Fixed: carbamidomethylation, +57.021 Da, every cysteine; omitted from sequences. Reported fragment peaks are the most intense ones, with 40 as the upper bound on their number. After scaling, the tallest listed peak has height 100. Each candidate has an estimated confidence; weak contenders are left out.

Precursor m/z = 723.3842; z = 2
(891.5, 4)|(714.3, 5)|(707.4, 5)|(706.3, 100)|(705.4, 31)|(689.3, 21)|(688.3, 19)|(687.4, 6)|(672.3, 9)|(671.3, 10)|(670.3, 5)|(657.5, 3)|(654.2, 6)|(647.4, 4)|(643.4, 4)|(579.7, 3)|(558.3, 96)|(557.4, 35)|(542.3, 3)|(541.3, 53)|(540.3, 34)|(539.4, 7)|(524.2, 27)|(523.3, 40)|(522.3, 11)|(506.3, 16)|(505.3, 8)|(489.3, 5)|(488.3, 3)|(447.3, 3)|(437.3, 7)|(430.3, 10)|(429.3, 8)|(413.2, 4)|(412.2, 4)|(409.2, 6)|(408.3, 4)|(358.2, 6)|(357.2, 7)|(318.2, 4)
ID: none found
Observed mass: 1444.754 Da

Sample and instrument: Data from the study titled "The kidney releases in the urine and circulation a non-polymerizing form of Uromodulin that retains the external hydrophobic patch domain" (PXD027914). Species: Homo sapiens. The sample: method: Orbitrap Fusion Lumos, chymotrypsin digest, CID. The peptides come from proteins digested with chymotrypsin. Fragmentation was done with CID. Low-resolution MS/MS; allow 0.5 m/z on fragment masses.